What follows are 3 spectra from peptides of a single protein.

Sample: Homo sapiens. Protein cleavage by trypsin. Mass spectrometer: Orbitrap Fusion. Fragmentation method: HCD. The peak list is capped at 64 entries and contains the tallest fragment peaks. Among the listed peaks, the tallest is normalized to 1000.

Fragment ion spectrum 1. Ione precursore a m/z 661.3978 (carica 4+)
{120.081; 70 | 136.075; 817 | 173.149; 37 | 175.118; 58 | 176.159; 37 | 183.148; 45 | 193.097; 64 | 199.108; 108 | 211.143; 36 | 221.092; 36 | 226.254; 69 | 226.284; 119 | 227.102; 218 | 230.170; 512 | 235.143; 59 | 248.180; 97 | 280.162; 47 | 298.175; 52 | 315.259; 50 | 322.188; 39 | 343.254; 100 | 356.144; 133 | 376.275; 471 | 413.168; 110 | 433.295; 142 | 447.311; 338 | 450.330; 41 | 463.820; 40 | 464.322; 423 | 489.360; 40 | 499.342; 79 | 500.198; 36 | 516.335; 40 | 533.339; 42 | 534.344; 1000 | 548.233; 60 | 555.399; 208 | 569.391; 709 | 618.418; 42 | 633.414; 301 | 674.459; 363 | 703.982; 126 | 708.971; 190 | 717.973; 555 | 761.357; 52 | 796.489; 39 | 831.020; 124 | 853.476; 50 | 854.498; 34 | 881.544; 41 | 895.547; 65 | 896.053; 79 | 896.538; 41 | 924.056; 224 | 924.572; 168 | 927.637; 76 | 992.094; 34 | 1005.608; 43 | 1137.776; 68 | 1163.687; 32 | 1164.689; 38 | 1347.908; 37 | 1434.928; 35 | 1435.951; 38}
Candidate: (tmt)-IGVAK(tmt)PLPLSPEEGYVSAK(tmt) 99%
Identified fragments: 136.075 [immonium Y] | 183.148 [internal PL-CO] | 193.097 [internal GY-CO] | 199.108 [internal PE-CO] | 211.143 [internal PL] | 221.092 [internal GY] | 227.102 [internal PE] | 230.170 [cleaved tag] | 298.175 [internal PLS] | 315.259 [a1] | 343.254 [b1] | 356.144 [internal PEE] | 376.275 [y1] | 413.168 [internal PEEG] | 447.311 [y2] | 464.322 [b5(2+)] | 499.342 [b3] | 516.335 [y3-H2O] | 534.344 [y3] | 569.391 [b7(2+)] | 633.414 [y4] | 674.459 [b9(2+)] | 708.971 [b10-H2O(2+)] | 717.973 [b10(2+)] | 831.020 [b12(2+)] | 895.547 [b13(2+)] | 896.053 [b13(2+) M+1] | 924.056 [b14(2+)] | 927.637 [b5] | 1137.776 [b7] | 1347.908 [b9] | 1434.928 [b10]

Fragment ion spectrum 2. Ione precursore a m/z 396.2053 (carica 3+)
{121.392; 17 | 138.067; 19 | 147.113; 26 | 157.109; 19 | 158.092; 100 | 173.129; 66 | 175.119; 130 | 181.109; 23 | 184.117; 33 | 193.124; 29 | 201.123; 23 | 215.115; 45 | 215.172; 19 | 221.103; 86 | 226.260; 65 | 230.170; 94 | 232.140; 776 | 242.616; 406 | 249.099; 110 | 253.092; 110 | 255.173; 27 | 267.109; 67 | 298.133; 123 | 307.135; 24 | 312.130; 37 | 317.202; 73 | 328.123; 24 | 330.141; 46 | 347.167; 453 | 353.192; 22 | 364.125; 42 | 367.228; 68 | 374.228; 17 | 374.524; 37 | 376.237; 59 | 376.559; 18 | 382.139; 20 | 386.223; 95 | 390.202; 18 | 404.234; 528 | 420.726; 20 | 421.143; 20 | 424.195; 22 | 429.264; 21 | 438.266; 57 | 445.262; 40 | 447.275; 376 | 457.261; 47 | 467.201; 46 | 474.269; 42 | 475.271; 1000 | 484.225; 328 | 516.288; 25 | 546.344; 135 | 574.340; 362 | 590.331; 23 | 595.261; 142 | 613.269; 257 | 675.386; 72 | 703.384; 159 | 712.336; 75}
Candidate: (tmt)-SSAVEHDGR 99%
Identified fragments: 157.109 [y1-H2O] | 158.092 [y1-NH3] | 175.119 [y1] | 215.115 [y2-NH3] | 230.170 [cleaved tag] | 232.140 [y2] | 242.616 [y4(2+)] | 249.099 [internal EH-H2O] | 253.092 [internal HD] | 267.109 [internal EH] | 298.133 [y5-H2O(2+)] | 307.135 [y5(2+)] | 317.202 [b1] | 330.141 [y3-NH3] | 347.167 [y3] | 376.237 [a2] | 386.223 [b2-H2O] | 390.202 [prec-H2O(3+)] | 404.234 [b2] | 420.726 [b6(2+)] | 447.275 [a3] | 457.261 [b3-H2O] | 467.201 [y4-NH3] | 475.271 [b3] | 484.225 [y4] | 546.344 [a4] | 574.340 [b4] | 595.261 [y5-H2O] | 613.269 [y5] | 675.386 [a5] | 703.384 [b5] | 712.336 [y6]

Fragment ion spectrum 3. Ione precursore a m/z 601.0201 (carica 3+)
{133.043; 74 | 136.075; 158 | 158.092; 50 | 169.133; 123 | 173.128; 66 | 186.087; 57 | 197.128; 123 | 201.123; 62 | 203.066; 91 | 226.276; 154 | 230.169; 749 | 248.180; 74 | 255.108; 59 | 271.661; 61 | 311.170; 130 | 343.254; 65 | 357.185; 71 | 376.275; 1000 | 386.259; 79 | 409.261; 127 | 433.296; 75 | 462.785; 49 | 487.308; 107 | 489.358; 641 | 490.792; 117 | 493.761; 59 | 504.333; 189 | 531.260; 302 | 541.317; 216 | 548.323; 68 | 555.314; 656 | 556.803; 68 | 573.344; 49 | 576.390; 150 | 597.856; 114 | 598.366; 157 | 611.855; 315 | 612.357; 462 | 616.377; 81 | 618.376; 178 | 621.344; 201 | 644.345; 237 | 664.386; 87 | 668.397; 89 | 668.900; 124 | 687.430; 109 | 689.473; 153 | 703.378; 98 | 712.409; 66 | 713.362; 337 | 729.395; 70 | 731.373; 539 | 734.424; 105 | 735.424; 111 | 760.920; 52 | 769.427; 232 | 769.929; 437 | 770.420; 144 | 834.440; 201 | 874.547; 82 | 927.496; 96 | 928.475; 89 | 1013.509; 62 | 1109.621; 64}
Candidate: (tmt)-DADLSPVNASIIK(tmt) 99%
Identified fragments: 230.169 [cleaved tag] | 311.170 [internal PVN] | 376.275 [y1] | 489.358 [y2] | 531.260 [b3] | 644.345 [b4] | 689.473 [y4] | 703.378 [a5] | 713.362 [b5-H2O] | 731.373 [b5] | 874.547 [y6] | 927.496 [b7]

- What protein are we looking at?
  Multiple PDZ domain protein (MPDZ, O75970).